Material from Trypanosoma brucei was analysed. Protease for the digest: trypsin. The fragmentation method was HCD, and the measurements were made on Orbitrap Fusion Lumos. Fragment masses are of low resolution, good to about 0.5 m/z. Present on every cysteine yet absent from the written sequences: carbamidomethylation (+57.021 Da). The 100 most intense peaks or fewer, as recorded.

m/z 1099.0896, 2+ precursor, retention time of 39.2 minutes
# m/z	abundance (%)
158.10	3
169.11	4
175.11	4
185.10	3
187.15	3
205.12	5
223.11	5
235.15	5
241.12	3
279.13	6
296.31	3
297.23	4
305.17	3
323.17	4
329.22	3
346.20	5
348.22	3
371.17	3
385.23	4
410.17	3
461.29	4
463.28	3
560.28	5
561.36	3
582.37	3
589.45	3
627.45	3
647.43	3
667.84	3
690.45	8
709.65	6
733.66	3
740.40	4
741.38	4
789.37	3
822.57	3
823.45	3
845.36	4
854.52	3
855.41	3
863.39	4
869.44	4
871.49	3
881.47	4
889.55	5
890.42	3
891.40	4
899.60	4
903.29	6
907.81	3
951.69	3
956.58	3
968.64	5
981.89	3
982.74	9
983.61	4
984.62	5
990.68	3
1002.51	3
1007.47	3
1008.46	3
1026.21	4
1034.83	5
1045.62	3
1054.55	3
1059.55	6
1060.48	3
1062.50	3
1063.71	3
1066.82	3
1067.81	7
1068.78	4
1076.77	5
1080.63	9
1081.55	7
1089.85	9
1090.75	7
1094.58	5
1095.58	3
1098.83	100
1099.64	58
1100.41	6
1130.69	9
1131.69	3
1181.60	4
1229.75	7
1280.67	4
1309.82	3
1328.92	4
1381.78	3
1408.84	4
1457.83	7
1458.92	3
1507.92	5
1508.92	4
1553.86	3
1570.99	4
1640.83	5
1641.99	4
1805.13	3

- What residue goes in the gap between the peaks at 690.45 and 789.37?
  The two peaks differ by 98.92; this matches valine (V), residue mass 99.07.

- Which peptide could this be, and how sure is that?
  KTYPHLEVVAGNVVTQDQAK
Certainty: 99%
Runners-up: -

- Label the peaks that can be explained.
  346.20 (y3), 461.29 (y4), 589.45 (y5), 627.45 (b5), 690.45 (y6), 740.40 (b6), 789.37 (y7), 854.52 (y16^2), 903.29 (y17^2), 968.64 (b8), 1002.51 (y9), 1059.55 (y10), 1060.48 (y10 M+1), 1067.81 (b9), 1068.78 (b9 M+1), 1130.69 (y11), 1131.69 (y11 M+1), 1229.75 (y12), 1309.82 (b12), 1328.92 (y13), 1408.84 (b13), 1457.83 (y14), 1458.92 (y14 M+1), 1507.92 (b14), 1508.92 (b14 M+1), 1570.99 (y15), 1805.13 (y17)